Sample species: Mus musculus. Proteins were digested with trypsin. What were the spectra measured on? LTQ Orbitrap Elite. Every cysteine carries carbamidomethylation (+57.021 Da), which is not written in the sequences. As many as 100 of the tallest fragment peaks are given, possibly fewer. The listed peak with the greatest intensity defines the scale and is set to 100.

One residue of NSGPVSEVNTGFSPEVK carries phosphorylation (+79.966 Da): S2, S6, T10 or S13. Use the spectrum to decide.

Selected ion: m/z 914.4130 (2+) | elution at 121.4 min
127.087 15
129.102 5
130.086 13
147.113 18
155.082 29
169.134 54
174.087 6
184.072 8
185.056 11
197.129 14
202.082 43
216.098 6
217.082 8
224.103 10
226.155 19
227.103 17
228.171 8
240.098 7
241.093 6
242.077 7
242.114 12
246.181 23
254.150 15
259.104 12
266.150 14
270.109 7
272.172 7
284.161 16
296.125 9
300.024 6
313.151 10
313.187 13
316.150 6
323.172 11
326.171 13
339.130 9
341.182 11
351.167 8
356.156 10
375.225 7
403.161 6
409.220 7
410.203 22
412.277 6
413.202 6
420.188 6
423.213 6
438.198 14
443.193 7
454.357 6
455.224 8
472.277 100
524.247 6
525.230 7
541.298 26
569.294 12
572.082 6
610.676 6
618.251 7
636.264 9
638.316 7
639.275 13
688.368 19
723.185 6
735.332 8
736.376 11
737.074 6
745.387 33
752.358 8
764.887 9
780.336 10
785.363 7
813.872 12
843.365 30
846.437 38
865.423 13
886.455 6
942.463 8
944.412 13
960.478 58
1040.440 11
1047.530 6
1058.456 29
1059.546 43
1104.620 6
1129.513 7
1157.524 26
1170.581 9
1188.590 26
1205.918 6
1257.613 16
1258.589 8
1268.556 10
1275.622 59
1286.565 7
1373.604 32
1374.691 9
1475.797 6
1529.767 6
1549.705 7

For y5 at 639.275 and y7 at 843.365, S13 gives a match and placement on T10 gives none. The modification must be on S13, not on S6, to fit y7 at 843.365, y9 at 1058.456 and y10 at 1157.524. The ions b2 at 202.082, y7 at 843.365 and y12 at 1373.604 fit S13 and not S2. So it is S13: NSGPVSEVNTGFS[Phospho]PEVK.

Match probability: 0.99
Assignments: [(127.087, "int GP-CO"), (129.102, "y1-H2O"), (130.086, "y1-NH3"), (147.113, "y1"), (155.082, "int GP"), (169.134, "int PV-CO"), (174.087, "a2"), (184.072, "b2-H2O"), (185.056, "b2-NH3"), (197.129, "int PV"), (202.082, "b2"), (216.098, "int NT"), (217.082, "int SE"), (224.103, "int SGP-H2O"), (227.103, "int PE"), (228.171, "y2-H2O"), (241.093, "b3-H2O"), (242.077, "b3-NH3"), (242.114, "int SGP"), (246.181, "y2"), (254.150, "int GPV"), (259.104, "b3"), (266.150, "int PVS-H2O"), (284.161, "int PVS"), (316.150, "int VSE"), (326.171, "int PEV"), (339.130, "b4-NH3"), (341.182, "int SGPV"), (356.156, "b4"), (375.225, "y3"), (413.202, "int PVSE"), (420.188, "int NTGF"), (438.198, "b5-NH3"), (455.224, "b5"), (472.277, "y4"), (524.247, "b6-H2O"), (525.230, "b6-NH3"), (541.298, "y5-H3PO4"), (638.316, "y12-H3PO4++"), (639.275, "y5"), (688.368, "y6-H3PO4"), (736.376, "y14-H3PO4++"), (745.387, "y7-H3PO4"), (752.358, "b8-H2O"), (764.887, "y15-H3PO4++"), (785.363, "y14++"), (813.872, "y15++"), (843.365, "y7"), (846.437, "y8-H3PO4"), (865.423, "precursor-H3PO4++"), (944.412, "y8"), (960.478, "y9-H3PO4"), (1040.440, "y9-H2O"), (1058.456, "y9"), (1059.546, "y10-H3PO4"), (1157.524, "y10"), (1188.590, "y11-H3PO4"), (1268.556, "y11-H2O"), (1275.622, "y12-H3PO4"), (1286.565, "y11"), (1373.604, "y12"), (1374.691, "y13-H3PO4")]